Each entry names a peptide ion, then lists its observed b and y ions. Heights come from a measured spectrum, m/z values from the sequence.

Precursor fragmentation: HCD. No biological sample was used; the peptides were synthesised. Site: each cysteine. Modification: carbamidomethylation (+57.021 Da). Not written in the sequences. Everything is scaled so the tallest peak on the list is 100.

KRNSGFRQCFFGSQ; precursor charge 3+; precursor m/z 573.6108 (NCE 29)
147.076 100 y_1
234.108 26 y_2
285.203 1 b_2
291.130 6 y_3
423.738 2 b_7++
438.198 3 y_4
487.768 3 b_8++
567.783 4 b_9++
585.267 1 y_5
641.317 31 b_10++
714.851 42 b_11++
743.362 78 b_12++
786.878 42 b_13++

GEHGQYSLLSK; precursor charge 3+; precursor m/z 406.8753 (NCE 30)
147.113 39 y_1
174.118 2 y_3++
187.071 3 b_2
230.660 5 y_4++
234.145 100 y_2
324.130 14 b_3
347.229 87 y_3
355.708 2 y_6++
380.156 4 b_7++
381.152 12 b_4
460.313 51 y_4
509.210 34 b_5
547.345 49 y_5
672.274 14 b_6
710.408 7 y_6
759.306 10 b_7
872.390 3 b_8

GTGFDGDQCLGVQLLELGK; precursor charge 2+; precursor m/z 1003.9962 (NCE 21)
147.113 14 y_1
204.134 83 y_2
317.218 56 y_3
446.261 74 y_4
478.193 51 b_5
559.345 34 y_5
650.242 29 b_7
672.429 28 y_6
778.300 31 b_8
800.488 56 y_7
924.962 33 y_17++
956.578 100 y_9
1051.415 25 b_10
1069.662 56 y_10
1207.505 21 b_12
1229.692 58 y_11
1357.751 35 y_12
1448.647 24 b_14
1529.799 56 y_14
1561.732 29 b_15
1803.858 24 b_17

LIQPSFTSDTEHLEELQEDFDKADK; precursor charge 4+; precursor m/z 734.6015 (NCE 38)
147.113 60 y_1
227.175 100 b_2
262.140 55 y_2
333.177 85 y_3
355.234 32 b_3
362.187 27 y_6++
461.272 96 y_4
576.299 46 y_5
604.793 5 y_10++
723.367 65 y_6
790.378 6 y_13++
838.394 47 y_7
858.907 18 y_14++
874.467 6 b_8
967.437 52 y_8
973.953 7 y_16++
1074.982 17 y_18++
1095.495 19 y_9
1125.506 7 y_19++
1208.579 26 y_10
1337.622 13 y_11
1337.630 13 b_23++
1466.665 25 y_12
1579.749 16 y_13

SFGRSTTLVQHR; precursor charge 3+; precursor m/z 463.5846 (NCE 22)
175.119 9 y_1
220.622 4 y_3++
235.108 9 b_2
270.156 23 y_4++
312.178 18 y_2
326.698 12 y_5++
369.182 3 b_7++
377.222 3 y_6++
425.725 17 b_8++
440.236 69 y_3
475.259 5 b_9++
539.305 60 y_4
577.823 100 y_10++
636.310 4 b_6
651.357 3 y_11++
652.389 16 y_5
737.358 34 b_7
850.442 38 b_8

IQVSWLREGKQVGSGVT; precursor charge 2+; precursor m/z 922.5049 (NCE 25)
242.150 95 b_2
341.218 19 b_3
420.209 10 y_5
428.250 13 b_4
519.277 17 y_6
647.336 7 y_7
663.370 12 b_11++
712.904 37 b_12++
741.415 14 b_13++
752.399 10 y_14++
784.931 19 b_14++
801.934 30 y_15++
813.442 21 b_15++
832.452 6 y_9
862.976 100 b_16++
865.963 17 y_16++
883.515 15 b_7
1012.557 16 b_8
1069.579 9 b_9
1117.596 17 y_11
1197.674 25 b_10
1230.680 17 y_12
1325.732 18 b_11
1424.801 16 b_12
1503.791 12 y_14
1602.860 11 y_15

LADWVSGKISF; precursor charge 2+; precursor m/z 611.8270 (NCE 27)
166.086 21 y_1
185.128 26 b_2
253.118 30 y_2
300.155 44 b_3
366.202 3 y_3
429.229 1 b_8++
462.253 2 y_8++
485.771 1 b_9++
486.235 23 b_4
494.297 4 y_4
519.766 1 y_9++
529.287 3 b_10++
551.319 23 y_5
585.303 19 b_5
638.351 100 y_6
672.335 4 b_6
729.357 2 b_7
737.419 59 y_7
857.452 8 b_8
923.499 20 y_8
970.536 19 b_9
1038.526 30 y_9
1057.568 9 b_10
1109.563 10 y_10

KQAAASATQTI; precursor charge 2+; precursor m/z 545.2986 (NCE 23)
132.102 14 y_1
233.150 88 y_2
257.161 2 b_2
314.674 2 b_7++
328.198 6 b_3
361.208 10 y_3
365.198 10 b_8++
399.235 12 b_4
429.227 20 b_9++
462.256 10 y_4
470.272 27 b_5
479.751 100 b_10++
533.293 3 y_5
557.304 11 b_6
620.325 8 y_6
628.341 30 b_7
691.362 5 y_7
729.389 31 b_8
762.399 3 y_8
833.436 2 y_9
857.448 97 b_9
958.495 22 b_10
961.495 1 y_10

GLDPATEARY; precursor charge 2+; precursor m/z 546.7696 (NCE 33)
171.113 28 b_2
182.081 1 y_1
286.140 14 b_3
320.158 1 y_5++
338.182 2 y_2
383.193 1 b_4
404.203 66 y_7++
409.219 17 y_3
454.230 1 b_5
456.233 1 b_9++
461.717 6 y_8++
538.262 17 y_4
639.310 50 y_5
710.347 42 y_6
807.400 100 y_7
922.427 21 y_8

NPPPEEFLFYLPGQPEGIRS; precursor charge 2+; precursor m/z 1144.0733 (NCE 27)
212.103 4 b_2
309.156 5 b_3
658.352 8 y_6
664.294 3 b_6
924.446 3 b_8
940.485 35 y_9
1038.526 100 y_18++
1053.569 10 y_10
1071.515 4 b_9
1087.052 44 y_19++
1216.632 12 y_11
1347.662 5 b_11
1363.700 8 y_12
1476.785 2 y_13
1623.853 3 y_14

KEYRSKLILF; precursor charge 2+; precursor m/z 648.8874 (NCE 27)
166.086 8 y_1
258.145 2 b_2
279.170 16 y_2
392.254 1 y_3
453.264 9 b_7++
509.806 47 b_8++
520.319 3 y_8++
566.348 100 b_9++
577.309 1 b_4
584.840 1 y_9++
792.436 4 b_6
905.520 10 b_7
1018.604 20 b_8
1039.630 5 y_8
1168.672 2 y_9

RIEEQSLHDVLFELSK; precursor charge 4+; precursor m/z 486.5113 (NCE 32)
147.113 21 y_1
234.145 23 y_2
264.642 3 b_4++
270.192 9 b_2
312.174 3 y_5++
347.229 22 y_3
372.188 3 b_6++
399.235 13 b_3
476.271 20 y_4
497.259 8 b_8++
528.278 9 b_4
544.293 8 y_9++
554.773 100 b_9++
600.835 2 y_10++
604.307 48 b_10++
623.340 24 y_5
644.351 9 y_11++
656.336 5 b_5
660.849 15 b_11++
736.424 5 y_6
743.368 3 b_6
856.452 10 b_7
950.519 2 y_8